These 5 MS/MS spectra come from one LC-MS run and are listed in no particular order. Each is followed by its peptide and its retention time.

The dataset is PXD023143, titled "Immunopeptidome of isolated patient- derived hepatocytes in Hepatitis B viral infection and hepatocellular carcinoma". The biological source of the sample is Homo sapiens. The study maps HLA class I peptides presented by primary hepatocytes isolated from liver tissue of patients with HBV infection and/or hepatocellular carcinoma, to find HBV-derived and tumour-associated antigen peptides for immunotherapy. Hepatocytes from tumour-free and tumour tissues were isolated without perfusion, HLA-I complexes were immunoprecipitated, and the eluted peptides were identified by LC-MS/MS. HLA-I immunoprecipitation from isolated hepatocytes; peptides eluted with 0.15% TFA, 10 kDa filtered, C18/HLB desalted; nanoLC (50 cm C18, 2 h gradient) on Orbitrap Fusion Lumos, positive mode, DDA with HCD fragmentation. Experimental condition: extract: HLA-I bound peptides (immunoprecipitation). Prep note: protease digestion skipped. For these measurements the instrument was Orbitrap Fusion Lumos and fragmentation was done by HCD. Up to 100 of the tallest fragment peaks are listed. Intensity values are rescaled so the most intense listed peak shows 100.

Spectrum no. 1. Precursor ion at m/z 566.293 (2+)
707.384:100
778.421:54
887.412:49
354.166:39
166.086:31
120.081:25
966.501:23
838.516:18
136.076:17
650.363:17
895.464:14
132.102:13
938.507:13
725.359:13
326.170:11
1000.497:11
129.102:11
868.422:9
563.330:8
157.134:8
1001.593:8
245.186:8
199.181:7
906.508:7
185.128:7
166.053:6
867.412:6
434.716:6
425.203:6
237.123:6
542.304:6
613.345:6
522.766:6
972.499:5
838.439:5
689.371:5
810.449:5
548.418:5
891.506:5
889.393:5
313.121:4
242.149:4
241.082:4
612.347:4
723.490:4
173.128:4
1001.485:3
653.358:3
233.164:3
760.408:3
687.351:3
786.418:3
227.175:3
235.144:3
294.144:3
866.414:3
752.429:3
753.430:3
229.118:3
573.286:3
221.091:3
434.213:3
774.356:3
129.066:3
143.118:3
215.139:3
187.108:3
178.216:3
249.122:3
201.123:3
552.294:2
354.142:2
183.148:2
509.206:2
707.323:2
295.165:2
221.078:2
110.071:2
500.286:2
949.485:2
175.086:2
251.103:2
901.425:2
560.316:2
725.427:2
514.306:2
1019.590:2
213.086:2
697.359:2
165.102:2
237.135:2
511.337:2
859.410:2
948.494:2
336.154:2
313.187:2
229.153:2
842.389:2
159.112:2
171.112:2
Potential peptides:
1) (pyro)-QELAGSRIGAF (almost certain)
Ion assignments: immonium F at 120.081; internal AG at 129.066; internal IG-CO at 143.118; internal LA-CO at 157.134; y1 at 166.086; internal IG at 171.112; internal LA at 185.128; a2 at 213.086; y2 at 237.123; b2 at 241.082; internal LAG at 242.149; y3 at 294.144; a3 at 326.170; b3-H2O at 336.154; b3 at 354.166; b4 at 425.203; y5 at 563.330; y6 at 650.363; y7-H2O at 689.371; a7 at 697.359; y7 at 707.384; b7 at 725.359; y8-H2O at 760.408; y8 at 778.421; a8 at 810.449; b8 at 838.439; y9 at 891.506; b9 at 895.464; a10 at 938.507; b10-H2O at 948.494; b10 at 966.501
tR = 73.1 min

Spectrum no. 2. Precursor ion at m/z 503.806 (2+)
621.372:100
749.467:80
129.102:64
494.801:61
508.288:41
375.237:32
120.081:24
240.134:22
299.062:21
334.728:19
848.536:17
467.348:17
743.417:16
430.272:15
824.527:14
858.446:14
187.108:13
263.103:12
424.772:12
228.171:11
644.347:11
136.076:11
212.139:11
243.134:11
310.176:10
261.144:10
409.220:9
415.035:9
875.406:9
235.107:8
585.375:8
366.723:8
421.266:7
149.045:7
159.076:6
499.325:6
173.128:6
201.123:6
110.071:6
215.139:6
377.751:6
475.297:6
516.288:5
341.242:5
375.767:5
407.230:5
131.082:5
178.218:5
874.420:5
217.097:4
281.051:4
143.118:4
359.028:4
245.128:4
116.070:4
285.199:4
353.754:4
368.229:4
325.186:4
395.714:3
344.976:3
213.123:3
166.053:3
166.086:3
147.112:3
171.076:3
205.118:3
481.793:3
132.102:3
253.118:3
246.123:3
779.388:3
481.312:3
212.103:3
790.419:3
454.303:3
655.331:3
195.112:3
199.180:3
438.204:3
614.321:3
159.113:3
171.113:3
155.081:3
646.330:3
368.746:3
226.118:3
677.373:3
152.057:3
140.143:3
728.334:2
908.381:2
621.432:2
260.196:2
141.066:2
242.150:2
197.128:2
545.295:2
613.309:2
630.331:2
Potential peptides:
1) KEKIVRSF (almost certain)
Ion assignments: immonium F at 120.081; y1 at 166.086; y2-H2O at 235.107; b2-H2O at 240.134; y2 at 253.118; y6-NH3^2+ at 366.723; b3-H2O at 368.229; b6-H2O^2+ at 368.746; y6^2+ at 375.237; b6^2+ at 377.751; y3 at 409.220; b7^2+ at 421.266; b4-H2O at 481.312; p-H2O^2+ at 494.801; b4 at 499.325; y4 at 508.288; y5 at 621.372; y6 at 749.467
tR = 44.6 min

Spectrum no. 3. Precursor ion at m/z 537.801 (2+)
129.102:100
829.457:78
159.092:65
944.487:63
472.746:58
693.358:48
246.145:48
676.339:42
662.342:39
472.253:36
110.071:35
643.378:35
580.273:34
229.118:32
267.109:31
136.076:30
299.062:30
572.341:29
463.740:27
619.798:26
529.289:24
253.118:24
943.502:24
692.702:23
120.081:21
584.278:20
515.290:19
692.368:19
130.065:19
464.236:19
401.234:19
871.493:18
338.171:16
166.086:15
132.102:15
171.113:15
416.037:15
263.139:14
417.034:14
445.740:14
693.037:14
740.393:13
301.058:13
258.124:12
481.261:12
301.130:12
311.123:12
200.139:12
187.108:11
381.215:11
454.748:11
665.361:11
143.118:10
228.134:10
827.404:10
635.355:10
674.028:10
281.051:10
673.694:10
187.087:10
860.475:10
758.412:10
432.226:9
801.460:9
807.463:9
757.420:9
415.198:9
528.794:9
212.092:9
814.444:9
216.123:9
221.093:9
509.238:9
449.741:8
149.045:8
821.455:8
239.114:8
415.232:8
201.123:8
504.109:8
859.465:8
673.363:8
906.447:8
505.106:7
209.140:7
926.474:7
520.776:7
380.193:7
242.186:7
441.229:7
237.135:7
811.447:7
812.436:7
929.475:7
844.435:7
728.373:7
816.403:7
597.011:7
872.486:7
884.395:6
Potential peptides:
1) KSKEVAWNL (almost certain)
Ion assignments: y1 at 132.102; immonium W at 159.092; b4-H2O^2+ at 228.134; y2-NH3 at 229.118; y2 at 246.145; y3-NH3 at 415.198; b7^2+ at 415.232; y3 at 432.226; b8-NH3^2+ at 463.740; b8^2+ at 472.253; p-H2O^2+ at 528.794; p-NH3^2+ at 529.289; b5 at 572.341; b6 at 643.378; a7 at 801.460; b7-H2O at 811.447; b7-NH3 at 812.436; b7 at 829.457; y7 at 859.465; b8-NH3 at 926.474; y8-NH3 at 929.475; b8 at 943.502
Another precursor seems to contribute: HEIEALKSF, 2+, precursor 537.29. Ions: y1 at 166.086; y2 at 253.118; b2 at 267.109; b3 at 380.193; y3 at 381.215; b4 at 509.238; b5 at 580.273; b6 at 693.358; y7 at 807.463; b7 at 821.455
tR = 50.4 min

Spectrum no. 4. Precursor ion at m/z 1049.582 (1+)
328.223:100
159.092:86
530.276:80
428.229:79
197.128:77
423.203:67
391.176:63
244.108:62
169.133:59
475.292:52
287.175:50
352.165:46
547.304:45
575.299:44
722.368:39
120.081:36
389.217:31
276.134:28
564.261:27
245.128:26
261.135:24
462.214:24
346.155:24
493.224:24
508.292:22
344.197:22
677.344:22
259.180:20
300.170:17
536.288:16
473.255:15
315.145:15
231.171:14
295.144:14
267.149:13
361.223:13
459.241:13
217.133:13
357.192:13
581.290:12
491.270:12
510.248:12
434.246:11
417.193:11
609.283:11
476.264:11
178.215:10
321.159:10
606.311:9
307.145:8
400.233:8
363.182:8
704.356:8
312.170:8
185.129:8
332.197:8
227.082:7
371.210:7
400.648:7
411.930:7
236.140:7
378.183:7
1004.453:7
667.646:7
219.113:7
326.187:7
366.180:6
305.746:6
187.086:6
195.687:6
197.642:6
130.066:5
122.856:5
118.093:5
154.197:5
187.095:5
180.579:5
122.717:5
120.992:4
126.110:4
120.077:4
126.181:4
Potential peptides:
1) ALWGFFPVL (almost certain)
Ion assignments: immonium F at 120.081; immonium W at 159.092; b2 at 185.129; y2 at 231.171; y3 at 328.223; internal FPV at 344.197; internal GFF at 352.165; internal LWG at 357.192; b3 at 371.210; internal WGF at 391.176; a4 at 400.233; b4 at 428.229; y4 at 475.292; internal FFPV at 491.270; a5 at 547.304; b5 at 575.299; b6-H2O at 704.356; b6 at 722.368
tR = 113.5 min

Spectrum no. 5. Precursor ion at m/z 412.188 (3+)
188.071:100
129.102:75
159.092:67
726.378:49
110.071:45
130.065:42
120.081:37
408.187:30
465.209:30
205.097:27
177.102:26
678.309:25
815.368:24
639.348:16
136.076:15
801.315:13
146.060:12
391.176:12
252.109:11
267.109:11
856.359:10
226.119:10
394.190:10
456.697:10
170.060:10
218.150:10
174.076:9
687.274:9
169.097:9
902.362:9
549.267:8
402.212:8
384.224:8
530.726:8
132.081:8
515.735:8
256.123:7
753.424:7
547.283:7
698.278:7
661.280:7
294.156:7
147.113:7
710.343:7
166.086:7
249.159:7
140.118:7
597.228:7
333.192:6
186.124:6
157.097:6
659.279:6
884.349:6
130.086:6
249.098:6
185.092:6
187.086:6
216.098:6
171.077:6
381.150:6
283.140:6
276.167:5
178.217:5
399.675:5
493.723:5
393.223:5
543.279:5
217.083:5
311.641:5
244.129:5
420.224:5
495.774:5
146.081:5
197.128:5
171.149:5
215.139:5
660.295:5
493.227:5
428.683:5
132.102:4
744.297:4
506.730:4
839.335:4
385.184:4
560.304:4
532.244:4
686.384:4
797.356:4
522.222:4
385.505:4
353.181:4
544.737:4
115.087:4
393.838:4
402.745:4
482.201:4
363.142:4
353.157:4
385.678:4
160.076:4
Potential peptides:
1) KGFSEEHNTW (almost certain)
Ion assignments: immonium H at 110.071; immonium F at 120.081; immonium W at 159.092; b2-NH3 at 169.097; b2 at 186.124; y1-H2O at 187.086; y1 at 205.097; b3 at 333.192; internal HNT at 353.157; internal EHN-H2O at 363.142; internal EHN at 381.150; b7-NH3^2+ at 399.675; b4-H2O at 402.212; b7^2+ at 408.187; b4 at 420.224; b8-NH3^2+ at 456.697; b8^2+ at 465.209; internal EHNT at 482.201; b9-H2O^2+ at 506.730; b9^2+ at 515.735; b5-NH3 at 532.244; b5 at 549.267; b6-H2O at 660.295; b6-NH3 at 661.280; b6 at 678.309; b7-H2O at 797.356; b7 at 815.368; y7-H2O at 884.349; y7 at 902.362
tR = 40.2 min